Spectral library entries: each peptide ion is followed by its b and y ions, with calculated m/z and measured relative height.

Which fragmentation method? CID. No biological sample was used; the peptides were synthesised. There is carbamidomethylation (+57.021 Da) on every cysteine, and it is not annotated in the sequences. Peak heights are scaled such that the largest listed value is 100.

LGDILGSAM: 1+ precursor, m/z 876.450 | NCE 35
(286.14, 5) <b3>
(308.13, 1) <y3>
(365.15, 1) <y4>
(399.22, 11) <b4>
(478.23, 17) <y5>
(512.31, 29) <b5>
(569.33, 12) <b6>
(591.32, 5) <y6>
(656.36, 32) <b7>
(706.34, 2) <y7>
(727.40, 100) <b8>
(763.37, 1) <y8>

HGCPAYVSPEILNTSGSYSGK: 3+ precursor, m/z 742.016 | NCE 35
(226.59, 4) <b4 2+>
(227.62, 5) <y4 2+>
(262.11, 3) <b5 2+>
(291.17, 16) <y3>
(355.12, 7) <b3>
(393.17, 15) <b7 2+>
(393.69, 3) <y8 2+>
(436.69, 16) <b8 2+>
(450.71, 3) <y9 2+>
(452.17, 3) <b4>
(454.23, 16) <y4>
(485.22, 7) <b9 2+>
(507.25, 4) <y10 2+>
(523.21, 25) <b5>
(541.26, 16) <y5>
(549.74, 11) <b10 2+>
(563.79, 4) <y11 2+>
(598.28, 47) <y6>
(606.28, 83) <b11 2+>
(628.31, 9) <y12 2+>
(662.82, 100) <b12 2+>
(676.84, 72) <y13 2+>
(685.32, 67) <y7>
(686.27, 31) <b6>
(719.84, 87) <b13 2+>
(769.89, 4) <y15 2+>
(770.37, 79) <b14 2+>
(785.34, 48) <b7>
(786.36, 32) <y8>
(813.88, 48) <b15 2+>
(842.39, 12) <b16 2+>
(851.42, 15) <y16 2+>
(872.37, 48) <b8>
(885.91, 29) <b17 2+>
(900.41, 61) <y9>
(935.47, 7) <y18 2+>
(967.44, 33) <b18 2+>
(969.42, 5) <b9>
(1010.96, 44) <b19 2+>
(1013.49, 15) <y10>
(1015.48, 4) <y19 2+>
(1039.47, 17) <b20 2+>
(1043.99, 5) <y20 2+>
(1098.47, 20) <b10>
(1126.57, 5) <y11>
(1211.55, 21) <b11>
(1255.62, 3) <y12>
(1324.64, 5) <b12>
(1352.67, 5) <y13>
(1439.70, 7) <y14>

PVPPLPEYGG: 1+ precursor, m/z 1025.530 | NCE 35
(504.32, 3) <b5>
(522.22, 2) <y5>
(829.41, 100) <y8>
(893.48, 4) <b8>
(950.50, 2) <b9>

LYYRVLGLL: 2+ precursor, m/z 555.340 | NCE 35
(245.19, 7) <y2>
(277.15, 16) <b2>
(302.21, 21) <y3>
(404.74, 3) <b6 2+>
(415.29, 9) <y4>
(417.27, 2) <y7 2+>
(433.25, 14) <b7 2+>
(440.22, 15) <b3>
(489.79, 74) <b8 2+>
(498.80, 12) <y8 2+>
(514.36, 7) <y5>
(596.32, 8) <b4>
(670.46, 17) <y6>
(695.39, 20) <b5>
(808.47, 100) <b6>
(833.52, 71) <y7>
(865.49, 38) <b7>
(978.58, 51) <b8>
(996.59, 6) <y8>